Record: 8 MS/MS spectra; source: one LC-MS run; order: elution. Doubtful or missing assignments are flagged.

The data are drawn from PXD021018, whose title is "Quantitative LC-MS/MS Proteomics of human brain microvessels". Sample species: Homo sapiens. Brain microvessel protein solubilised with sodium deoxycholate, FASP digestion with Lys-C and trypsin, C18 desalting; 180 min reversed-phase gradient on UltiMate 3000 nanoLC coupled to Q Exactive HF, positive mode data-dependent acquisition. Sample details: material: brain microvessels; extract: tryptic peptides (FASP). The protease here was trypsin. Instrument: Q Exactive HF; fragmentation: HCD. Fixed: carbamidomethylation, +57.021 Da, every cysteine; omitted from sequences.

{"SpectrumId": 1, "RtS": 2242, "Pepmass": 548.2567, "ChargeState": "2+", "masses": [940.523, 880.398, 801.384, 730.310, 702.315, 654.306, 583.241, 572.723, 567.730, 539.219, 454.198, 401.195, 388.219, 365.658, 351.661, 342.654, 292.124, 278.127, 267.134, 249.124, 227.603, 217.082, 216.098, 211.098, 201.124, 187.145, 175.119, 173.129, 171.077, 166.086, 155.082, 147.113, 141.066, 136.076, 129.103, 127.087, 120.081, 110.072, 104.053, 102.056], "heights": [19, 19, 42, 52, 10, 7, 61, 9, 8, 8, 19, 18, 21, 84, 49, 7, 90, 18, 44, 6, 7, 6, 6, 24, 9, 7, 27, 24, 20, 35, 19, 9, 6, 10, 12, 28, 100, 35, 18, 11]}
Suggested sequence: RCHEFVTF
Confidence: 0.99
Alternative assignments: none close
Measured neutral mass: 1094.499 Da
Stretches of unproven order: R1-H3
What each peak is: {"imm F": 120.081, "b4++": 292.124, "b5++": 365.658, "b4": 583.241, "b5": 730.310, "y2": 267.134, "y1": 166.086, "imm H": 110.072, "int(VT-CO)": 173.129, "b3": 454.198, "imm E": 102.056, "a5": 702.315, "int(VT)": 201.124, "y2-H2O": 249.124}

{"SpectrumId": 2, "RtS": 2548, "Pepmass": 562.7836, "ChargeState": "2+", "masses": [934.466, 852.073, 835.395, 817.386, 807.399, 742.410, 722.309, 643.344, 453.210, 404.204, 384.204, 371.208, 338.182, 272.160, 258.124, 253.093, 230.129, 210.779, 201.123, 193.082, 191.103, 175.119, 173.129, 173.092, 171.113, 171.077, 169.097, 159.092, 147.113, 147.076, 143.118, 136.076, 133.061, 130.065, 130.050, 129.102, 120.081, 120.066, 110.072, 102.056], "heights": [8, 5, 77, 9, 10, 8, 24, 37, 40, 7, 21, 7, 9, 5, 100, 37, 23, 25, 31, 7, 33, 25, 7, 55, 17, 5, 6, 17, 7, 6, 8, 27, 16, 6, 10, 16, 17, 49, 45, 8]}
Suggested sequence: SLHDPDGLVAT
Confidence: 0.99
Alternative assignments: none close
Taxon: Homo sapiens
Measured neutral mass: 1123.553 Da
Stretches of unproven order: S1-L2, P5-G7
What each peak is: {"b8": 835.395, "y2-H2O": 173.092, "y1": 120.066, "imm H": 110.072, "b4": 453.210, "int(HD)": 253.093, "y2": 191.103, "b2": 201.123, "b7": 722.309, "int(GL)": 171.113, "a8": 807.399, "b3": 338.182, "b8-H2O": 817.386, "y1-H2O": 102.056, "b9": 934.466, "int(GL-CO)": 143.118, "a2": 173.129, "y3-H2O": 272.160}

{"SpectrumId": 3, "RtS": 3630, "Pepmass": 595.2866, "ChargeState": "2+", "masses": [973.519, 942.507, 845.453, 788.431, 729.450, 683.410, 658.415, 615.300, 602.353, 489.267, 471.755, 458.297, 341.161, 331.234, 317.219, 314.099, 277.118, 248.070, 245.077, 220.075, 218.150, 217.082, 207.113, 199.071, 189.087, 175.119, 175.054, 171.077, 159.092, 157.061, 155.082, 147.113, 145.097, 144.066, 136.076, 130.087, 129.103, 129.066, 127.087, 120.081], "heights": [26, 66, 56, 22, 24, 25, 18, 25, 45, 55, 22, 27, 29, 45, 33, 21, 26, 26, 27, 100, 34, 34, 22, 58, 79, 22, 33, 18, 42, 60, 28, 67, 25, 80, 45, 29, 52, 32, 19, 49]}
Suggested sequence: CSPGWIGDGIK
Confidence: 0.99
Alternative assignments: none close
Taxon: Homo sapiens
Measured neutral mass: 1188.559 Da
Stretches of unproven order: C1-S2, G7-D8, G9-I10
What each peak is: {"a2": 220.075, "y1": 147.113, "y9": 942.507, "y8": 845.453, "y5": 489.267, "y1-H2O": 129.103, "y6": 602.353, "imm W": 159.092, "y3": 317.219, "int(PGW)": 341.161, "y1-NH3": 130.087, "b2": 248.070, "y9++": 471.755, "y7": 788.431}

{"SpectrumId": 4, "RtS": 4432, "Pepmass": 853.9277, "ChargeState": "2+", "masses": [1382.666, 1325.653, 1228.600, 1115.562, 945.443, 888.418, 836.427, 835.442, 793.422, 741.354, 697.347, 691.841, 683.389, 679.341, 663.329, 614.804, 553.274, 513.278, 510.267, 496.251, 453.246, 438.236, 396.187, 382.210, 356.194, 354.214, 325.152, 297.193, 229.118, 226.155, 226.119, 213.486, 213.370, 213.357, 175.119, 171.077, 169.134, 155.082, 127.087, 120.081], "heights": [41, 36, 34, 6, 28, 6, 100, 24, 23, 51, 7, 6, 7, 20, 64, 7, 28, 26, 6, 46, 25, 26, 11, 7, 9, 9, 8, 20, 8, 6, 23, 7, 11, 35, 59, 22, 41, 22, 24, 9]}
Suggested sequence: AGPVGPP[Oxidation]GLGFP[Oxidation]GPP[Oxidation]GER
Confidence: 0.65
Alternative assignments: another sequence or form - 0.35
Measured neutral mass: 1705.841 Da
What each peak is: {"y13++": 663.329, "y1": 175.119, "y7": 741.354, "y14": 1382.666, "y13": 1325.653, "y12": 1228.600, "y5-H2O": 553.274, "y9": 945.443, "int(PP[Oxidation]GLG)": 438.236, "int(GP-CO)": 127.087, "b3": 226.119, "int(GP)": 155.082, "int(P[Oxidation]G)": 171.077, "a5": 354.214, "imm F": 120.081, "int(GPP[Oxidation]G)": 325.152, "y12++": 614.804, "b5": 382.210, "y8": 888.418, "y14++": 691.841, "y11": 1115.562}

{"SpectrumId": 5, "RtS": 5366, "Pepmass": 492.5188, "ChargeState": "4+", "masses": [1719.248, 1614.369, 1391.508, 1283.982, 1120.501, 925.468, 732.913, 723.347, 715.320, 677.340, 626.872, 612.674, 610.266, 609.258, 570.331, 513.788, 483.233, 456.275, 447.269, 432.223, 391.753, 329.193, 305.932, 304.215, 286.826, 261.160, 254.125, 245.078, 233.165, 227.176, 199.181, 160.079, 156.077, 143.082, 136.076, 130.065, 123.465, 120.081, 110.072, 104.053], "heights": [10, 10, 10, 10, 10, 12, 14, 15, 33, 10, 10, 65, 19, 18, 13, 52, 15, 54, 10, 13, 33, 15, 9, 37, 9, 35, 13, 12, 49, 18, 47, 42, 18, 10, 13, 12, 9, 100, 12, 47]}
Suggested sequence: MTNRPDLIDEALLRPGR
Confidence: 0.99
Alternative assignments: none close
Taxon: Homo sapiens
Measured neutral mass: 1966.046 Da
Stretches of unproven order: T2-R4, P5-D6, A11-R14, P15-R17
What each peak is: {"y16+++": 612.674, "y8++": 456.275, "y9++": 513.788, "imm M": 104.053, "b6": 715.320, "y7++": 391.753, "y3": 329.193, "int(NRPD)": 483.233, "y13++": 732.913, "y10++": 570.331, "y8-H2O++": 447.269, "y11++": 626.872}

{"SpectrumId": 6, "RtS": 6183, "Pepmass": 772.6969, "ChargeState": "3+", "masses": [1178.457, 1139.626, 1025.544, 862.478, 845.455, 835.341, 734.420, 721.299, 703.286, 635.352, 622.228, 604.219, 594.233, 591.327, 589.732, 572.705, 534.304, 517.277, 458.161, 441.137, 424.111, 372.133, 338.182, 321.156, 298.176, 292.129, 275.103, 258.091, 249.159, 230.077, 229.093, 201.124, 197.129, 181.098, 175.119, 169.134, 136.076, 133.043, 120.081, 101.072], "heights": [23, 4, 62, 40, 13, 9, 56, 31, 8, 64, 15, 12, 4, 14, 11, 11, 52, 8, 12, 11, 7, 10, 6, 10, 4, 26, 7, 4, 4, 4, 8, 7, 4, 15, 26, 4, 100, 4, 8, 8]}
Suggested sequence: CPNSYVNNNDIYQVTPVYR
Confidence: 0.99
Alternative assignments: none close
Taxon: Homo sapiens
Measured neutral mass: 2315.069 Da
Stretches of unproven order: C1-P2, S4-Y5, N8-D10, P16-V17
What each peak is: {"imm Y": 136.076, "y5": 635.352, "y8": 1025.544, "y6": 734.420, "y4": 534.304, "y7": 862.478, "b6": 721.299, "int(YQ)": 292.129, "y1": 175.119, "b10": 1178.457, "b5": 622.228, "y7-NH3": 845.455, "int(NNND)": 458.161, "b5-H2O": 604.219, "y2-NH3": 321.156, "b3": 372.133, "b7": 835.341, "int(NN)": 229.093, "imm Q": 101.072, "y4-NH3": 517.277, "b6-H2O": 703.286, "int(VT)": 201.124, "y2": 338.182, "a1": 133.043, "int(PV-CO)": 169.134, "b2": 258.091, "int(VTP)": 298.176, "a5": 594.233, "int(ND)": 230.077, "int(PV)": 197.129}

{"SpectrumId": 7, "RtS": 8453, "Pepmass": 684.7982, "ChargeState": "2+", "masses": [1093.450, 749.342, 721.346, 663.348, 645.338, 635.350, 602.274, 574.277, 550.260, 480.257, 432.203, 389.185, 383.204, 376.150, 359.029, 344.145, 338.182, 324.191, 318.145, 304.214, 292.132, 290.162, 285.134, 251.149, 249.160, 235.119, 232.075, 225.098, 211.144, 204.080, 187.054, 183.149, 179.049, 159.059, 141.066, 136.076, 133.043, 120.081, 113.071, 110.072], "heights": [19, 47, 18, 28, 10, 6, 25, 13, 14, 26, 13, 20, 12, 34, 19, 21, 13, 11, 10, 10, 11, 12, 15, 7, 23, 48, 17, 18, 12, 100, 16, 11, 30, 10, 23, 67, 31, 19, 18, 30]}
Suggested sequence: CAPGYFHFPLC
Confidence: 0.35
Alternative assignments: another sequence or form - 0.65
Measured neutral mass: 1367.582 Da
What each peak is: {"a2": 204.080, "imm Y": 136.076, "int(PGYFHF)": 749.342, "a1": 133.043, "imm H": 110.072, "y1": 179.049, "int(PGYFH)": 602.274, "y3": 389.185, "imm F": 120.081, "b2": 232.075, "int(FHF)": 432.203, "y2": 292.132, "int(PGY)": 318.145}

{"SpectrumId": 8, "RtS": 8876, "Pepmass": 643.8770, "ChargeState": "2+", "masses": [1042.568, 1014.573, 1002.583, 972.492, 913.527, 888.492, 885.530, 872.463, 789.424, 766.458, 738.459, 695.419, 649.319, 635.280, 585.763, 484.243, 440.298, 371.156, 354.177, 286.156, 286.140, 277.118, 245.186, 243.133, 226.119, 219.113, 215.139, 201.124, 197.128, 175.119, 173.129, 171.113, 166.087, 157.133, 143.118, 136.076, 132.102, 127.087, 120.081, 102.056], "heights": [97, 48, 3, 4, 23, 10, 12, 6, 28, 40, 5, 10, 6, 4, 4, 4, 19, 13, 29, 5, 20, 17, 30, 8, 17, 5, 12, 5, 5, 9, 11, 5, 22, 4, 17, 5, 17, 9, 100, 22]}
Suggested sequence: GIIRPGTAFELL
Confidence: 0.99
Alternative assignments: none close
Taxon: Homo sapiens
Measured neutral mass: 1285.739 Da
Stretches of unproven order: G1-I2, I3-R4, P5-T7
What each peak is: {"imm F": 120.081, "b10": 1042.568, "a10": 1014.573, "b8": 766.458, "y2": 245.186, "b9": 913.527, "imm E": 102.056, "b4": 440.298, "int(FE)": 277.118, "a2": 143.118, "y1": 132.102, "a9": 885.530, "int(EL-CO)": 215.139, "b7": 695.419, "int(EL)": 243.133, "b2": 171.113, "int(AF)": 219.113, "a8": 738.459}